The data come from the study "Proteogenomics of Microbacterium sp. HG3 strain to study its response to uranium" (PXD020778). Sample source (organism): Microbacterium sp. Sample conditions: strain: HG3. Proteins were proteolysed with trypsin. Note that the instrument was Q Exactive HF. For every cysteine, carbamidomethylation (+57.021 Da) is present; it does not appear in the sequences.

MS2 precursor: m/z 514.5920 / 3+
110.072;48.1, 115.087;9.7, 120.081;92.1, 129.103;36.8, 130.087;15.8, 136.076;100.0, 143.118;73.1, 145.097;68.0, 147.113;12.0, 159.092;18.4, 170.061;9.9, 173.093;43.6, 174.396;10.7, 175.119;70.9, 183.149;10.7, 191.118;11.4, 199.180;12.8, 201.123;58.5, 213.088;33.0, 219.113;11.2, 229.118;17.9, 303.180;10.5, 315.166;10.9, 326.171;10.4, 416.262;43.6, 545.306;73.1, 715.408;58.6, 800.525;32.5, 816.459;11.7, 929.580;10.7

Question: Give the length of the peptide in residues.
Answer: A total of 14 residues.

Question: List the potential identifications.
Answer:
- TAFAGDYTGLEIQR (confidence 99%)

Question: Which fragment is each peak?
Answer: y1 (175.119) | y2 (303.180) | y3 (416.262) | y4 (545.306) | y6 (715.408) | y7 (816.459) | b2 (173.093) | a2 (145.097) | int AF-CO (191.118) | int AF (219.113) | immonium F (120.081) | immonium Y (136.076)

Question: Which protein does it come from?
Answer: L-aspartate oxidase (MLI01_29640, A0A4Y4BB79, Microbacterium maritypicum), residues 130 to 143; number of other genes with the same peptide: 1.

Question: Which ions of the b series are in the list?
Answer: b2.

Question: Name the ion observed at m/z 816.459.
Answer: Ion y7 is the peak at m/z 816.459: the last 7 residues (TGLEIQR), charge 1+.